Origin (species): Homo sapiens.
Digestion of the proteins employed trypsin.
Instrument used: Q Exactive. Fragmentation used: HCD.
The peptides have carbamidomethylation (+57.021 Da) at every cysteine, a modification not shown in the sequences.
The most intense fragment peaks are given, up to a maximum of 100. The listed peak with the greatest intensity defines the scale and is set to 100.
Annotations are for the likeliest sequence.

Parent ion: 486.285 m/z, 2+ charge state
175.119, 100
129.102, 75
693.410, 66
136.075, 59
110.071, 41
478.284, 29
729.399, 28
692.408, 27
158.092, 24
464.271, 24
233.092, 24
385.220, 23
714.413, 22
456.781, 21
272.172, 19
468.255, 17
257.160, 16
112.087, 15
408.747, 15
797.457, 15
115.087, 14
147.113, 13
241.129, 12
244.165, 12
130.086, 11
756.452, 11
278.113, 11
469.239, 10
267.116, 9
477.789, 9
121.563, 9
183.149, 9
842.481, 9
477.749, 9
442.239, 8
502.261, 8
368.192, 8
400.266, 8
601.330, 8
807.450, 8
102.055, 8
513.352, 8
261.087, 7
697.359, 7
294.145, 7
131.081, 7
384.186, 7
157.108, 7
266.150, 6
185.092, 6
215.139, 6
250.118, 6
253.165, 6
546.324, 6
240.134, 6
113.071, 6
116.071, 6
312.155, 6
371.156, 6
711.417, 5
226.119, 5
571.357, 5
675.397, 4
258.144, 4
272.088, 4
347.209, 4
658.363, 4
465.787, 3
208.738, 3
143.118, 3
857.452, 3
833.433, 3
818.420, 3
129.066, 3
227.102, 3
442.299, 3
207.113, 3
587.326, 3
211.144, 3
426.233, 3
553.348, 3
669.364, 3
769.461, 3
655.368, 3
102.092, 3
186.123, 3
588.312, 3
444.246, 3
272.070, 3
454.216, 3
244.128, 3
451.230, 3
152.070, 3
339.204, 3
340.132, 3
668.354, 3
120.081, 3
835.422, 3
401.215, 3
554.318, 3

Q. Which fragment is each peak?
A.
175.119	y1 +R
401.215	y3 +PE
502.261	y4 +T
601.330	y5 +V
714.413	y6 +I
571.357	b5
797.457	b7 +PE
157.108	y1-H2O
158.092	y1-NH3
384.186	y3-NH3
241.129	b2-NH3
553.348	b5-H2O
769.461	a7
102.055	imm E
112.087	imm R-NH3

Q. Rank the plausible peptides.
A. TRIVTPER
Confidence in the match: firm, 99%

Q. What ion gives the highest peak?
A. m/z 175.119: y1, the last residue (R), charge 1+.

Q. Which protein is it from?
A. Caveolae-associated protein 4 (CAVIN4, Q5BKX8), residues 223 to 230.

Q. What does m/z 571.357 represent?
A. The ion observed at m/z 571.357 is b5. It represents the first 5 residues (TRIVT), charge 1+.